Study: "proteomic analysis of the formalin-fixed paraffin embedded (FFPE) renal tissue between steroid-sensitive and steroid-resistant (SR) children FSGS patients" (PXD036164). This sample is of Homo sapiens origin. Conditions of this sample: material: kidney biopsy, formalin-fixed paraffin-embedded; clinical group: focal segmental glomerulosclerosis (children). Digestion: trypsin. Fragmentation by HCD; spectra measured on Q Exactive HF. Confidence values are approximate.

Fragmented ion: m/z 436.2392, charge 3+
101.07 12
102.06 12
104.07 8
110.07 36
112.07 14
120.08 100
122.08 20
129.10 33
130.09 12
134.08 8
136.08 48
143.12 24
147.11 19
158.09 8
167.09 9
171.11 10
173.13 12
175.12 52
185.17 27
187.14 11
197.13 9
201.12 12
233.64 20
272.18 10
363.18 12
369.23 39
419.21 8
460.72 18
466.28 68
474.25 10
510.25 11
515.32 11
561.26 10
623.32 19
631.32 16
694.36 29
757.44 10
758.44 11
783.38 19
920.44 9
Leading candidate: [Carbamidomethyl]-LLHSDAFPPPR
ID confidence: 70%
Competing matches: LLH[Carbamidomethyl]SDAFPPPR [15%]
Too few site-determining ions to place the modification firmly.
Source protein: Ketohexokinase (KHK, P50053); Protein positions: 239-249; Organism: Homo sapiens; Observed mass: 1305.696 Da
Fragment ions (top candidate): [(120.08, "imm. F"), (466.28, "y4+"), (175.12, "y1+"), (369.23, "y3+"), (110.07, "imm. H"), (694.36, "b6+"), (143.12, "a1+"), (233.64, "y4++"), (623.32, "b5+"), (171.11, "b1+"), (158.09, "y1-NH3+")]